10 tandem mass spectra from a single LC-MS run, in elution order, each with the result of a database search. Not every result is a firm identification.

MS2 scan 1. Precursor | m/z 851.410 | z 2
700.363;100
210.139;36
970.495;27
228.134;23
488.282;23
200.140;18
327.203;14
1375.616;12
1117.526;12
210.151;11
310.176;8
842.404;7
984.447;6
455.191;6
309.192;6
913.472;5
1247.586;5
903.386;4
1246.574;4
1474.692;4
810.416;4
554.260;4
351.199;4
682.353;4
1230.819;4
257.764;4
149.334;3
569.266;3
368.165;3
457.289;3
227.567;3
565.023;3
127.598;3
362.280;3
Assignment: QVVEEM[+15.9949]GGGVPN[+0.9840]GGQVK, probability 0.98
PTMs: oxidation on M6 and deamidation on N12
Formula: C70H116N20O27S
Annotation: a2 at 200.140 | b2 at 228.134 | b3-18 at 309.192 | b3-17 at 310.176 | b3 at 327.203 | internal-PN[+0.9840]GGQ at 455.191 | y5 at 488.282 | internal-PN[+0.9840]GGQV at 554.260 | y7 at 700.363 | prec-18(2+) at 842.404 | b9 at 903.386 | y10 at 913.472 | y11 at 970.495 | b10-18 at 984.447 | y12 at 1117.526 | y13 at 1246.574 | y13 13C at 1247.586 | y14 at 1375.616 | y15 at 1474.692

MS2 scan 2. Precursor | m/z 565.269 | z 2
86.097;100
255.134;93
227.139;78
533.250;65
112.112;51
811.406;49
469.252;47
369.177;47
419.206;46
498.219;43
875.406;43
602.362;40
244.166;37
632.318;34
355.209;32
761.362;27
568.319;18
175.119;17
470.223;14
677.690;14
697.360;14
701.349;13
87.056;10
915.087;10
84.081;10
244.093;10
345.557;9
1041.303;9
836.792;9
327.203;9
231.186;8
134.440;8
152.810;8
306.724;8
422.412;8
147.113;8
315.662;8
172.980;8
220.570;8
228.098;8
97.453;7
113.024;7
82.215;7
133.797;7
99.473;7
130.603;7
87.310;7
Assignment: [+26.0157]-LDNEVNPM[+15.9949]R, probability 0.90
PTMs: an acetaldehyde adduct on the N-terminus and oxidation on M8
Annotation: immonium L/I at 86.097 | immonium N at 87.056 | a1 at 112.112 | y1 at 175.119 | a2 at 227.139 | internal-NE at 244.093 | b2 at 255.134 | y3-64 at 355.209 | b3 at 369.177 | y3 at 419.206 | y4-64 at 469.252 | a4 at 470.223 | b4 at 498.219 | y4 at 533.250 | y5-64 at 568.319 | y5 at 632.318 | y6-64 at 697.360 | y6 at 761.362 | y7-64 at 811.406 | y7 at 875.406

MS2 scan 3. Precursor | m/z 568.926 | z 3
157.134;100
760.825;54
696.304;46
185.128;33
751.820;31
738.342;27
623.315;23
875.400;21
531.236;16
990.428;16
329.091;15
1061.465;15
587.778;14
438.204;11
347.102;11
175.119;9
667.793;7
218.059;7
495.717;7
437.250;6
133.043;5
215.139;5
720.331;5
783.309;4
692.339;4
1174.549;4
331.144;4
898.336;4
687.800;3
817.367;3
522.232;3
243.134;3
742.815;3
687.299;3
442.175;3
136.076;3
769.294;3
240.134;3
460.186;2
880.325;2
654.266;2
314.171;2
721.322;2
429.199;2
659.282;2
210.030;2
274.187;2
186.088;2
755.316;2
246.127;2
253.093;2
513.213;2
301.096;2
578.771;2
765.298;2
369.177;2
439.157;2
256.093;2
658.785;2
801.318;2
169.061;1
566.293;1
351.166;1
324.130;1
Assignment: ALEGC[+57.0215]LADHN[+0.9840]GEYVR, probability 0.99
PTMs: carbamidomethylation on C5 and deamidation on N10
Formula: C71H109N21O26S
Annotation: immonium C(cam) at 133.043 | immonium Y at 136.076 | a2 at 157.134 | y1 at 175.119 | b2 at 185.128 | internal-LE-28 at 215.139 | internal-GC[+57.0215] at 218.059 | internal-LE at 243.134 | internal-DH at 253.093 | y2 at 274.187 | b3 at 314.171 | internal-ADH at 324.130 | internal-EGC[+57.0215]-18 at 329.091 | internal-GC[+57.0215]L at 331.144 | internal-EGC[+57.0215] at 347.102 | y7-18(2+) at 429.199 | y3 at 437.250 | y7(2+) at 438.204 | internal-ADHN[+0.9840] at 439.157 | internal-LEGC[+57.0215] at 460.186 | y8(2+) at 495.717 | b5-18 at 513.213 | y9-18(2+) at 522.232 | y9(2+) at 531.236 | y4 at 566.293 | y10-18(2+) at 578.771 | y10(2+) at 587.778 | y5 at 623.315 | y11-18(2+) at 658.785 | y11-17(2+) at 659.282 | y11(2+) at 667.793 | y12-18(2+) at 687.299 | y12-18(2+) 13C at 687.800 | y12(2+) at 696.304 | y6-18 at 720.331 | y6-17 at 721.322 | y6 at 738.342 | y13-18(2+) at 751.820 | y13(2+) at 760.825 | y14(2+) at 817.367 | y7 at 875.400 | y8 at 990.428 | y9 at 1061.465 | y10 at 1174.549

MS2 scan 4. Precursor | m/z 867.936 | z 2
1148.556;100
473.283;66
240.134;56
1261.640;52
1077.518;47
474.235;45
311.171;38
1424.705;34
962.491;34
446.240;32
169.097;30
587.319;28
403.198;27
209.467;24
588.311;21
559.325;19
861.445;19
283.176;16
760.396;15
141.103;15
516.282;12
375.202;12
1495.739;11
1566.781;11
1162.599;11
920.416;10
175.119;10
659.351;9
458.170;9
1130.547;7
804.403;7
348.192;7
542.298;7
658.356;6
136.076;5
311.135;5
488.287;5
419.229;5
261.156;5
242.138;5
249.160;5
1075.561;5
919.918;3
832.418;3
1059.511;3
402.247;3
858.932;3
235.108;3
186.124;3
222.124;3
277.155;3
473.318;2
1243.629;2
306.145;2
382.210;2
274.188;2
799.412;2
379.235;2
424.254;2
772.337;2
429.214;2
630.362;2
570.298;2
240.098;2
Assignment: APAAYIADTTTAN[+0.9840]AQVR, probability 0.99
PTMs: deamidation on N13
Formula: C74H119N21O27
Annotation: immonium Y at 136.076 | a2 at 141.103 | b2 at 169.097 | y1 at 175.119 | b3-18 at 222.124 | internal-AY at 235.108 | b3 at 240.134 | internal-YI-28 at 249.160 | y2 at 274.188 | internal-YI at 277.155 | a4 at 283.176 | internal-AAY at 306.145 | b4 at 311.171 | internal-AYI at 348.192 | y3 at 402.247 | internal-PAAY at 403.198 | internal-AAYI at 419.229 | a5 at 446.240 | y4 at 473.283 | b5 at 474.235 | internal-PAAYI at 516.282 | a6 at 559.325 | b6 at 587.319 | y5 at 588.311 | a7 at 630.362 | b7 at 658.356 | y6 at 659.351 | y7 at 760.396 | y16(2+) at 832.418 | prec-18(2+) at 858.932 | y8 at 861.445 | y9 at 962.491 | y10-18 at 1059.511 | y10 at 1077.518 | y11-18 at 1130.547 | y11 at 1148.556 | y12-18 at 1243.629 | y12 at 1261.640 | y13 at 1424.705 | y14 at 1495.739 | y15 at 1566.781

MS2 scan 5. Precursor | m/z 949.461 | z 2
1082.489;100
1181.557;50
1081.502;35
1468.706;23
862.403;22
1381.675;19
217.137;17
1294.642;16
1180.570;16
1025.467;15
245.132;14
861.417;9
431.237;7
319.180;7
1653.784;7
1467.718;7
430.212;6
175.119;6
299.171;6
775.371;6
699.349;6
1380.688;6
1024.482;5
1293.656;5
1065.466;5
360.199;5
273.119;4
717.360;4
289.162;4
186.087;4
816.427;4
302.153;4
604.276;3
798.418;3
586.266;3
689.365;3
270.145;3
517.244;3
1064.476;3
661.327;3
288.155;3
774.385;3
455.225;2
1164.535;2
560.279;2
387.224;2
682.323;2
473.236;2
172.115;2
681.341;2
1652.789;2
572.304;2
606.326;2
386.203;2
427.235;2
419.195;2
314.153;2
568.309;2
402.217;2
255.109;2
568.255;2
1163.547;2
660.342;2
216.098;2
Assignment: MLGQSSLVGYSNTQ[+0.9840]AANR, probability 0.80 / MLGQSSLVGYSN[+0.9840]TQAANR, probability 0.15
The site of the modification is ambiguous.
Annotation, taking the likeliest candidate: y1 at 175.119 | internal-GQ at 186.087 | internal-QS at 216.098 | a2 at 217.137 | b2 at 245.132 | internal-GQS-18 at 255.109 | internal-SSL-18 at 270.145 | internal-GQS at 273.119 | internal-SSL at 288.155 | y2 at 289.162 | internal-LGQ at 299.171 | b3 at 302.153 | y3 at 360.199 | internal-LGQS at 386.203 | internal-SSLV at 387.224 | a4 at 402.217 | b4 at 430.212 | y4 at 431.237 | b5 at 517.244 | y5 at 560.279 | b6-18 at 586.266 | b6 at 604.276 | y6 at 661.327 | a7 at 689.365 | b7-18 at 699.349 | b7 at 717.360 | y7 at 775.371 | b8-18 at 798.418 | b8 at 816.427 | y8 at 862.403 | y9 at 1025.467 | y10-18 at 1064.476 | y10-17 at 1065.466 | y10 at 1082.489 | y11-18 at 1163.547 | y11-17 at 1164.535 | y11 at 1181.557 | y12 at 1294.642 | y13 at 1381.675 | y14 at 1468.706 | y16 at 1653.784

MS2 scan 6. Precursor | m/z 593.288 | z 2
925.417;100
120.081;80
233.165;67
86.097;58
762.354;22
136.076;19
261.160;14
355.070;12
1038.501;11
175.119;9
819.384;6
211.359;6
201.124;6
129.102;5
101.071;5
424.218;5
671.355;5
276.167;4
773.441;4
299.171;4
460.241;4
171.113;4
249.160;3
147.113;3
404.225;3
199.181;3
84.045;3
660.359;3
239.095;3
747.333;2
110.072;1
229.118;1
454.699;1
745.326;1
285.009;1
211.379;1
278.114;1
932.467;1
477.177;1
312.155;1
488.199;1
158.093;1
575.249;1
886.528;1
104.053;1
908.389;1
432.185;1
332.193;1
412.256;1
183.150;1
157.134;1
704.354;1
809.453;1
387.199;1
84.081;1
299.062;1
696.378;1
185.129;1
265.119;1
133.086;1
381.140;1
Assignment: FLYN[-17.0265]NFQTR, probability 0.35 / FLYNN[-17.0265]FQTR, probability 0.35
The site of the modification is ambiguous.
Annotation, taking the likeliest candidate: immonium Q-17 at 84.045 | immonium L/I at 86.097 | immonium Q at 101.071 | immonium F at 120.081 | immonium Y at 136.076 | y1-17 at 158.093 | y1 at 175.119 | a2 at 233.165 | b2 at 261.160 | y2 at 276.167 | y3-17 at 387.199 | y3 at 404.225 | y7-17(2+) at 454.699 | y6-17 at 745.326 | y6 at 762.354 | y7-17 at 908.389 | y7 at 925.417 | y8 at 1038.501

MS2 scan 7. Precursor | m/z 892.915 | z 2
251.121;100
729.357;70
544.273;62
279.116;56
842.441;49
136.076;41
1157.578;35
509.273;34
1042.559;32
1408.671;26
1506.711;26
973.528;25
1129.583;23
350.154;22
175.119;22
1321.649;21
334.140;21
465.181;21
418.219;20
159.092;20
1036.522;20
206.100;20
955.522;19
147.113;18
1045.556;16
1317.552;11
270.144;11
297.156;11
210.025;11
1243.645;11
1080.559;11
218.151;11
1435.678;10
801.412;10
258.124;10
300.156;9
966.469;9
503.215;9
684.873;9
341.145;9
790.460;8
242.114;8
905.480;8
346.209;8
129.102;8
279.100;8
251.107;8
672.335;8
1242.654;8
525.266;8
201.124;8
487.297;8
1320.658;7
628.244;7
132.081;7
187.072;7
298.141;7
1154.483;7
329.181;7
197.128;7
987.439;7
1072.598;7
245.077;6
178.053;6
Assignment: MFADYN[+0.9840]SILGYYQAK, probability 0.99
PTMs: deamidation on N6
Formula: C83H117N17O25S
Annotation: y1-18 at 129.102 | immonium Y at 136.076 | y1 at 147.113 | internal-AD at 187.072 | y2-17 at 201.124 | y2 at 218.151 | a2 at 251.121 | internal-DY at 279.100 | b2 at 279.116 | y3-17 at 329.181 | internal-FAD at 334.140 | y3 at 346.209 | b3 at 350.154 | b4 at 465.181 | y4 at 509.273 | b5 at 628.244 | y5 at 672.335 | y6 at 729.357 | y7 at 842.441 | y8 at 955.522 | y9 at 1042.559 | y10 at 1157.578 | y11 at 1320.658 | y12 at 1435.678 | y13 at 1506.711

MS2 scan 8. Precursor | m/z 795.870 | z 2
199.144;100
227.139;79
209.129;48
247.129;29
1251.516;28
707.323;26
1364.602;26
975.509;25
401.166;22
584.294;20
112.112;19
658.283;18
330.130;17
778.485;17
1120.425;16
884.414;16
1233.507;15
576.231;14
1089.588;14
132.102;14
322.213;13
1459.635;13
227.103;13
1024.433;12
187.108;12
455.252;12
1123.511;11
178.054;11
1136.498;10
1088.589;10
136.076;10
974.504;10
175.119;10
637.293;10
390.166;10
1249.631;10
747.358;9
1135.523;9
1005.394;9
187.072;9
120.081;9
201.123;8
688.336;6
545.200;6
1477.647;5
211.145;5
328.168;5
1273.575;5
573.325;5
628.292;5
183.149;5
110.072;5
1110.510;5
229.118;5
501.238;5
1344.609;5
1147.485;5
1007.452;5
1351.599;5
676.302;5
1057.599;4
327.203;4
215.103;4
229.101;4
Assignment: [+26.0157]-ISLDEYHPEYADL, probability 0.70
Annotation: immonium H at 110.072 | a1 at 112.112 | y1 at 132.102 | immonium Y at 136.076 | internal-AD at 187.072 | a2 at 199.144 | internal-SL at 201.123 | b2-18 at 209.129 | internal-PE at 227.103 | b2 at 227.139 | y2-18 at 229.118 | y2 at 247.129 | b3-18 at 322.213 | internal-PEY at 390.166 | b4 at 455.252 | internal-DEYH at 545.200 | internal-PEYAD at 576.231 | b5 at 584.294 | b10-18(2+) at 628.292 | b10(2+) at 637.293 | y6 at 707.323 | b6 at 747.358 | b7 at 884.414 | y8 at 1007.452 | b9 at 1110.510 | y9 at 1136.498 | y10-18 at 1233.507 | y10 at 1251.516 | b10 at 1273.575 | b11 at 1344.609 | y11 at 1364.602 | b12 at 1459.635

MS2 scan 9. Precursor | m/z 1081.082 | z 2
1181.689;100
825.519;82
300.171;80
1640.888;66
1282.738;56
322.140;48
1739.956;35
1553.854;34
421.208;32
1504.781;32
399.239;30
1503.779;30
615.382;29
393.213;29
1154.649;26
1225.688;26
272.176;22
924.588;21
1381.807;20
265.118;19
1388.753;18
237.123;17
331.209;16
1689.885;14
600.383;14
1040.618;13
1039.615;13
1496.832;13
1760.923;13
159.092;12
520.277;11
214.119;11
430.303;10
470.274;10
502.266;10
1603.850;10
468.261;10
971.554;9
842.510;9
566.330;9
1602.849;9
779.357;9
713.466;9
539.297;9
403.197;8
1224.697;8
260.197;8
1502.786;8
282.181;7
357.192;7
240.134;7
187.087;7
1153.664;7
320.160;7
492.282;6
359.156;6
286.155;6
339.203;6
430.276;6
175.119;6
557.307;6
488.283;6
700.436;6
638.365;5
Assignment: LWVASVDYAN[+0.9840]DVPIGQGILK via the M+2 peak, probability 0.90
PTMs: deamidation on N10
Formula: C100H155N23O30
Annotation: immonium W at 159.092 | y2 at 260.197 | a2 at 272.176 | b2 at 300.171 | internal-WVA at 357.192 | b3 at 399.239 | y4 at 430.303 | b4 at 470.274 | b5-18 at 539.297 | b5 at 557.307 | internal-PIGQGI at 566.330 | y6 at 615.382 | b6-18 at 638.365 | y8 at 825.519 | y9 at 924.588 | y10 at 1039.615 | y10 13C at 1040.618 | y11 at 1154.649 | y12 at 1225.688 | y13 at 1388.753 | y14 at 1503.779 | y14 13C at 1504.781 | y15 at 1602.849 | y15 13C at 1603.850 | y16 at 1689.885 | y17 at 1760.923

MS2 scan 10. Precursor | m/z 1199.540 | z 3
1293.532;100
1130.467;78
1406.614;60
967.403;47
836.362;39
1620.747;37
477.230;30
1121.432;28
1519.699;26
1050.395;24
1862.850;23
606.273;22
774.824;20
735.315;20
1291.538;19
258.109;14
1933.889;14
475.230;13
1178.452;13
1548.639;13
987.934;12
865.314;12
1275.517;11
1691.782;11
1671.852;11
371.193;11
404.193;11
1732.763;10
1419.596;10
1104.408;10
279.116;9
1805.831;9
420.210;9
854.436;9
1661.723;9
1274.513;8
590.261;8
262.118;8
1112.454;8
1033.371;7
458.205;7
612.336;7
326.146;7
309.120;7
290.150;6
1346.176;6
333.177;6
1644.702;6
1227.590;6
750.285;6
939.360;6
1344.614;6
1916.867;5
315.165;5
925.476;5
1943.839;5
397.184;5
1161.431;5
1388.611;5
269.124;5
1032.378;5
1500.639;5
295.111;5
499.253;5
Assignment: AAFNADC[+57.0215]DGQAGLQELAGNATLLYYMTEEGSEGK via the M+2 peak, probability 0.99
PTMs: carbamidomethylation on C7
Formula: C152H232N40O57S2
Annotation: internal-QE at 258.109 | internal-FN at 262.118 | b3 at 290.150 | internal-YM at 295.111 | y3-18 at 315.165 | y3 at 333.177 | internal-LQE at 371.193 | b4 at 404.193 | y4 at 420.210 | b5-17 at 458.205 | b5 at 475.230 | y5 at 477.230 | b6 at 590.261 | y6 at 606.273 | y7 at 735.315 | b7 at 750.285 | y8 at 836.362 | b8 at 865.314 | y9 at 967.403 | b10-18 at 1032.378 | b10-17 at 1033.371 | b10 at 1050.395 | b11-17 at 1104.408 | y10-18 at 1112.454 | b11 at 1121.432 | y10 at 1130.467 | b12-17 at 1161.431 | b12 at 1178.452 | b13-17 at 1274.513 | y11-18 at 1275.517 | b13 at 1291.538 | y11 at 1293.532 | y12-18 at 1388.611 | y12 at 1406.614 | b14 at 1419.596 | y13 at 1519.699 | b15 at 1548.639 | y14 at 1620.747 | b16-17 at 1644.702 | b16 at 1661.723 | y15 at 1691.782 | b17 at 1732.763 | y16 at 1805.831 | y17 at 1862.850 | y18-17 at 1916.867 | y18 at 1933.889

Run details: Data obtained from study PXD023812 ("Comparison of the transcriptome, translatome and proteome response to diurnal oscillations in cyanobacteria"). The analysed material came from Synechocystis sp. PCC 6803 substr. GT-I. Peptides were generated by digestion with trypsin. The mass spectrometer used was Q Exactive HF, with HCD as the fragmentation method.